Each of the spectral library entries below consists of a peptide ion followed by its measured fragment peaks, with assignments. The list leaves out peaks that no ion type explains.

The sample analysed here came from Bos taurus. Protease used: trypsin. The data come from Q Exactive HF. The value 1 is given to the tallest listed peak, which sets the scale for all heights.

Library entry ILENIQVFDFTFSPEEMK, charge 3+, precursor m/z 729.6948
199.181 Th, 0.39 (a2)
200.140 Th, 0.18 (internal NI-CO)
215.139 Th, 0.09 (internal LE-CO)
221.129 Th, 0.21 (internal FT-CO)
227.103 Th, 0.15 (internal PE)
227.175 Th, 0.29 (b2)
228.134 Th, 0.19 (internal NI)
235.108 Th, 0.25 (internal FS)
242.150 Th, 0.15 (internal IQ)
243.134 Th, 0.11 (internal LE)
244.093 Th, 0.16 (internal EN)
249.123 Th, 0.12 (internal FT)
263.104 Th, 0.28 (internal FD)
278.153 Th, 0.17 (y2)
317.150 Th, 0.16 (y5++)
339.167 Th, 0.09 (internal LEN-H2O)
356.144 Th, 0.25 (internal PEE)
357.178 Th, 0.17 (internal LEN)
389.184 Th, 0.13 (y3-H2O)
407.196 Th, 0.11 (y3)
442.264 Th, 0.07 (a4)
443.178 Th, 0.11 (internal SPEE)
453.239 Th, 0.07 (b4-NH3)
470.261 Th, 0.33 (b4)
487.186 Th, 0.09 (internal PEEM)
490.228 Th, 0.14 (internal QVFD)
555.349 Th, 0.09 (a5)
566.317 Th, 0.15 (b5-NH3)
583.348 Th, 0.25 (b5)
633.292 Th, 1.00 (y5)
694.382 Th, 0.17 (b6-NH3)
702.307 Th, 0.08 (y6-H2O)
711.407 Th, 0.20 (b6)
720.322 Th, 0.82 (y6)
793.448 Th, 0.20 (b7-NH3)
810.475 Th, 0.22 (b7)
867.390 Th, 0.85 (y7)
968.436 Th, 0.53 (y8)
1072.562 Th, 0.13 (b9)
1115.505 Th, 0.20 (y9)
1230.526 Th, 0.23 (y10)
1359.590 Th, 0.08 (y11-H2O)
1377.611 Th, 0.13 (y11)
Conf.: 0.99

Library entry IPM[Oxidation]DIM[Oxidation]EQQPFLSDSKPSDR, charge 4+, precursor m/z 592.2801
175.119 Th, 0.45 (y1)
201.124 Th, 0.20 (internal LS)
216.134 Th, 0.18 (internal SK)
217.134 Th, 0.32 (internal PF-CO)
245.129 Th, 0.30 (internal PF)
416.879 Th, 0.17 (y11+++)
473.204 Th, 0.24 (b4)
474.226 Th, 0.58 (y4)
502.751 Th, 0.24 (y9++)
576.290 Th, 0.16 (y10++)
586.291 Th, 0.40 (b5)
624.813 Th, 1.00 (y11++)
680.333 Th, 0.26 (y12-NH3++)
689.355 Th, 0.26 (y6)
733.323 Th, 0.27 (b6)
862.371 Th, 0.18 (b7)
891.409 Th, 0.28 (y8)
1004.498 Th, 0.21 (y9)
Conf.: 0.98

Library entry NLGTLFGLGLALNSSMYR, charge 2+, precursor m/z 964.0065
136.076 Th, 0.28 (Imm-Y)
171.113 Th, 0.10 (internal LG)
175.120 Th, 0.22 (y1)
200.140 Th, 0.23 (a2)
228.134 Th, 0.44 (b2)
285.157 Th, 0.14 (b3)
368.191 Th, 0.20 (b4-H2O)
386.203 Th, 0.18 (b4)
757.320 Th, 0.19 (y6)
870.408 Th, 0.29 (y7)
941.450 Th, 0.36 (y8)
1054.528 Th, 0.23 (y9)
1111.554 Th, 1.00 (y10)
1224.627 Th, 0.12 (y11)
1281.661 Th, 0.83 (y12)
1428.734 Th, 0.65 (y13)
Conf.: 0.99

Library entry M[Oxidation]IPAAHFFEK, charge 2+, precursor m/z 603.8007
84.045 Th, 0.04 (Imm-E-H2O)
84.081 Th, 0.06 (Imm-K-NH3)
86.097 Th, 0.31 (Imm-L/I)
102.055 Th, 0.05 (Imm-E)
110.072 Th, 0.05 (Imm-H)
120.081 Th, 0.14 (Imm-F)
129.102 Th, 0.11 (y1-H2O)
130.087 Th, 0.05 (y1-NH3)
141.103 Th, 0.05 (internal PA-CO)
147.113 Th, 0.05 (y1)
169.097 Th, 0.04 (internal PA)
197.129 Th, 0.03 (b2-CH4SO)
233.132 Th, 1.00 (a2)
240.134 Th, 0.04 (internal PAA)
261.127 Th, 0.09 (b2)
267.151 Th, 0.12 (internal FF-CO)
295.144 Th, 0.11 (internal FF)
377.194 Th, 0.05 (internal PAAH)
473.743 Th, 0.23 (y8++)
524.263 Th, 0.10 (internal PAAHF)
570.294 Th, 0.05 (y4)
671.326 Th, 0.04 (internal PAAHFF)
707.350 Th, 0.08 (y5)
778.390 Th, 0.03 (y6)
849.420 Th, 0.03 (y7)
946.477 Th, 0.48 (y8)
Conf.: 0.99

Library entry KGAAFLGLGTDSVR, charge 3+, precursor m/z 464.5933
120.081 Th, 0.24 (b3-H2O++)
131.082 Th, 0.05 (internal GT-CO)
143.118 Th, 0.21 (internal LG-CO)
159.077 Th, 0.07 (internal GT)
171.113 Th, 0.07 (internal LG)
175.119 Th, 0.27 (y1)
257.162 Th, 0.08 (b3)
308.658 Th, 0.23 (y6-H2O++)
347.170 Th, 0.05 (internal GAAF)
361.220 Th, 0.38 (y3)
365.195 Th, 0.07 (y7-H2O++)
447.272 Th, 0.07 (a5)
475.266 Th, 0.54 (b5)
476.247 Th, 0.36 (y4)
577.296 Th, 0.21 (y5)
588.351 Th, 0.07 (b6)
616.307 Th, 0.42 (y6-H2O)
617.296 Th, 0.05 (y6-NH3)
627.360 Th, 0.08 (b7-H2O)
634.315 Th, 1.00 (y6)
645.371 Th, 0.76 (b7)
758.456 Th, 0.08 (b8)
786.412 Th, 0.16 (y8-H2O)
804.423 Th, 0.21 (y8)
815.470 Th, 0.06 (b9)
Conf.: 0.99